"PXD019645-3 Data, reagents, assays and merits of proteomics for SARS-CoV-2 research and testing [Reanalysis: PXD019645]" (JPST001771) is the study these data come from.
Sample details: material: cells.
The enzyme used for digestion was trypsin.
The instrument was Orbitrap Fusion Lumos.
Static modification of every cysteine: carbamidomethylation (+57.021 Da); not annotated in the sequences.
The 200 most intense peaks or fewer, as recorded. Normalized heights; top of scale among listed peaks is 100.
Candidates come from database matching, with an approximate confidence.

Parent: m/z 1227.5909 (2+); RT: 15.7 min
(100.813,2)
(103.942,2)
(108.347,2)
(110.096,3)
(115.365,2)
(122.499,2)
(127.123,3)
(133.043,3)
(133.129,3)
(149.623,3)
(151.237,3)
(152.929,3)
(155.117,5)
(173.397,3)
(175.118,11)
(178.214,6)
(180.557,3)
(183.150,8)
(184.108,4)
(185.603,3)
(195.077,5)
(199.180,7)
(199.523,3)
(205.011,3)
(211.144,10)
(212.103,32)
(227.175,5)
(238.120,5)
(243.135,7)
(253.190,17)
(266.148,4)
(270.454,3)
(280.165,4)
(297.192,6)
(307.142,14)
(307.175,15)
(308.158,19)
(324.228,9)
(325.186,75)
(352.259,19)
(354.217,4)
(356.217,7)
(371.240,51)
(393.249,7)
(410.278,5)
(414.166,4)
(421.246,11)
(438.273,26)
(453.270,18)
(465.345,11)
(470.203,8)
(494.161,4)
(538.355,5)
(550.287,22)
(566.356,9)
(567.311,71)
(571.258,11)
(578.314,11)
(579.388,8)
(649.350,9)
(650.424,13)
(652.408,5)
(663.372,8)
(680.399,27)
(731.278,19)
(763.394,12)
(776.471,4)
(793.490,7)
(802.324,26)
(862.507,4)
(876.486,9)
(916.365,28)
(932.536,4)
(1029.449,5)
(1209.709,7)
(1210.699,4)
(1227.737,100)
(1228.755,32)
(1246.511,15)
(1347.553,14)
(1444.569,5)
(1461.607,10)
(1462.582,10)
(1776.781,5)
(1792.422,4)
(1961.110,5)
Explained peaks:
307.142 → y2
470.203 → y3
571.258 → y4
731.278 → y5
802.324 → y6
916.365 → y7
1029.449 → y8
1246.511 → y10
1347.553 → y11
1461.607 → y12
212.103 → b2
325.186 → b3
438.273 → b4
567.311 → b5
680.399 → b6
793.490 → b7
1444.569 → y12-NH3
195.077 → b2-NH3
307.175 → b3-H2O
308.158 → b3-NH3
421.246 → b4-NH3
550.287 → b5-NH3
663.372 → b6-NH3
776.471 → b7-NH3
862.507 → b8-H2O
184.108 → a2
297.192 → a3
410.278 → a4
652.408 → a6
183.150 → PL-CO internal
199.180 → LI-CO internal
211.144 → PL internal
227.175 → LI internal
243.135 → IE internal
324.228 → PLI internal
356.217 → LIE internal
453.270 → PLIE internal
566.356 → PLIEI internal
133.043 → imm(C(cam))
Best match: NPLIEIISINTGCLNACTYCK 0.99
Formula: C104H172N28O34S3
Theoretical neutral mass: 2453.1753 Da
Observed mass: 2453.167 Da